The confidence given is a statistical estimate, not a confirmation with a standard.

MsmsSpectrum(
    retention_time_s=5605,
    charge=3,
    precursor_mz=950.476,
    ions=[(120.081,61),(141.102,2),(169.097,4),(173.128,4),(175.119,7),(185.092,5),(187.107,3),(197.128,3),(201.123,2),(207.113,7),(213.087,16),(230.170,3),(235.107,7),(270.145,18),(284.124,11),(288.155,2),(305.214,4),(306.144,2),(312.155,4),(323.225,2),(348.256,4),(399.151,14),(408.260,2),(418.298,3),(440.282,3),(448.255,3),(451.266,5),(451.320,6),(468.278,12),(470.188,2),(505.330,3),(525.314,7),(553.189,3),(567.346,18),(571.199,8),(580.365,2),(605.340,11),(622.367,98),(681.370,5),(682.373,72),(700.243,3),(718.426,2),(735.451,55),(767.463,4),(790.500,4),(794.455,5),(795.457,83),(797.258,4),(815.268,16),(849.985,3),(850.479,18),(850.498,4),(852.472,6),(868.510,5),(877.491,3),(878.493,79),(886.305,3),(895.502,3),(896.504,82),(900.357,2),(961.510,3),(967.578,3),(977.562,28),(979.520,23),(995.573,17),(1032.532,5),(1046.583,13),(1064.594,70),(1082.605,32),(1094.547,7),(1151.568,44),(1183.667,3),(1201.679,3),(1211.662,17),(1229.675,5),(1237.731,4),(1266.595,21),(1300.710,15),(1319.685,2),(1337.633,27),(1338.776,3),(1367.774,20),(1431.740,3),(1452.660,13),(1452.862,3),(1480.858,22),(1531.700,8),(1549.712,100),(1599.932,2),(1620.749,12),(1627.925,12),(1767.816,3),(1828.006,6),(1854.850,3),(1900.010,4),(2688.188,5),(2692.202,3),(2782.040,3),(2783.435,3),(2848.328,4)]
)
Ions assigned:
  175.119 y1 +R
  525.314 y5
  622.367 y6 +P
  735.451 y7 +L
  850.479 y8 +D
  979.520 y9 +E
  1094.547 y10 +D
  1151.568 y11 +G
  1266.595 y12 +D
  1337.633 y13 +A
  1452.660 y14 +D
  1549.712 y15 +P
  1620.749 y16 +A
  1767.816 y17 +F
  1854.850 y18 +S
  468.278 b1 +[+304.2071]-Y
  567.346 b2 +V
  682.373 b3 +D
  795.457 b4 +L
  896.504 b5 +T
  995.573 b6 +V
  1082.605 b7 +S
  1229.675 b8 +F
  1300.710 b9 +A
  451.266 y4-NH3
  605.340 y6-NH3
  718.426 y7-NH3
  961.510 y9-H2O
  1531.700 y15-H2O
  878.493 b5-H2O
  977.562 b6-H2O
  1064.594 b7-H2O
  1211.662 b8-H2O
  440.282 a1
  767.463 a4
  868.510 a5
  967.578 a6
  1201.679 a8
  141.102 AP-CO internal
  169.097 AP internal
  173.128 TV-CO internal
  185.092 PD-CO internal
  187.107 VS internal
  197.128 PV internal
  201.123 TV internal
  207.113 SF-CO internal
  213.087 PD internal
  235.107 SF internal
  270.145 TVS-H2O internal
  284.124 APD internal
  288.155 TVS internal
  306.144 SFA internal
  399.151 PDAD internal
  448.255 PGPPV internal
  571.199 PDADGD internal
  120.081 imm F
  305.214 cleaved tag
Peptide: [+304.2071]-YVDLTVSFAPDADGDEDLPGPPVR (99%)
Modified residues: a TMTpro tag on the N-terminus
Calculated monoisotopic mass: 2848.4092 Da
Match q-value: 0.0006
Protein: Ubiquitin-like modifier activating enzyme 6 (Uba6, A0ABK0LTY5)
Protein's organism: Rattus norvegicus
Neutral mass: 2848.406 Da

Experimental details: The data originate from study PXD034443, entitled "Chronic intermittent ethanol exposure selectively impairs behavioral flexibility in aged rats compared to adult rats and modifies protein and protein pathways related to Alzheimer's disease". Species sampled: Rattus norvegicus. The sample: material: hippocampus; time: aged (70 weeks old at start); tmt mix: ethanol gavage and water gavage rats; fraction: 19. Digested with trypsin. The mass spectrometer was Q Exactive HF.